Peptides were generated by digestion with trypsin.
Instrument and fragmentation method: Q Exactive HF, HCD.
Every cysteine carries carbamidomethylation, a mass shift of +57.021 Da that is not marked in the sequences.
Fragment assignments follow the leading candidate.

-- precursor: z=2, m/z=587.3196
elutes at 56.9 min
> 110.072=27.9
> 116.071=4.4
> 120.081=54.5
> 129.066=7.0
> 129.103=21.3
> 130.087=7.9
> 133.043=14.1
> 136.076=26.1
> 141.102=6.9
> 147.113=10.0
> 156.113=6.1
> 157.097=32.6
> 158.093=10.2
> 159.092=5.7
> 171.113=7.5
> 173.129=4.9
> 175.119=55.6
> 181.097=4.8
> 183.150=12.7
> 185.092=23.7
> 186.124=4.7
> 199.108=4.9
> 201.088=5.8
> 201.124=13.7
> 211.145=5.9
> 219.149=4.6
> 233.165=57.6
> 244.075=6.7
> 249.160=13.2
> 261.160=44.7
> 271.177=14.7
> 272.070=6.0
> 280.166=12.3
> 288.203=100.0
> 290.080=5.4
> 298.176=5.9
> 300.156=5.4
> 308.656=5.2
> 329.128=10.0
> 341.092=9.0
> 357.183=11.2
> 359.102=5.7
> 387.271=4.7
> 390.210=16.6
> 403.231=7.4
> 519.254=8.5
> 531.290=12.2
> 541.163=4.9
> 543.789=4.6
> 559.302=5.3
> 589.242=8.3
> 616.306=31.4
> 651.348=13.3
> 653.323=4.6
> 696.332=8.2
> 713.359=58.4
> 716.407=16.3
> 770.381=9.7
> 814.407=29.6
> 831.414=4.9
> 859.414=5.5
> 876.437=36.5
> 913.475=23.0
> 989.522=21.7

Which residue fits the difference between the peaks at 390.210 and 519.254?
Gap: 129.044 | Match: glutamate (E) | Residue mass: 129.043

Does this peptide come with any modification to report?
Negative.

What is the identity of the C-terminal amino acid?
Arginine, i.e. R.

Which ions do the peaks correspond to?
175.119 is y(1) +R; 390.210 is y(4) +GSA; 519.254 is y(5) +E; 616.306 is y(6) +P; 308.656 is y(6)^2; 713.359 is y(7) +P; 357.183 is y(7)^2; 814.407 is y(8) +T; 913.475 is y(9) +V; 261.160 is b(2) +LF; 158.093 is y(1)-NH3; 696.332 is y(7)-NH3; 233.165 is a(2); 171.113 is TP-CO internal; 173.129 is VT-CO internal; 181.097 is TP-H2O internal; 199.108 is TP internal; 201.124 is VT internal; 280.166 is VTP-H2O internal; 298.176 is VTP internal; 120.081 is Imm-F

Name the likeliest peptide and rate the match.
  LFVTPPEGSAR 99%

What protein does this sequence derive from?
Ensconsin (Map7, O88735), residues 274 to 284.

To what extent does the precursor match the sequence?
Calculation gives m/z 587.3168, hence an error of +4.8 ppm.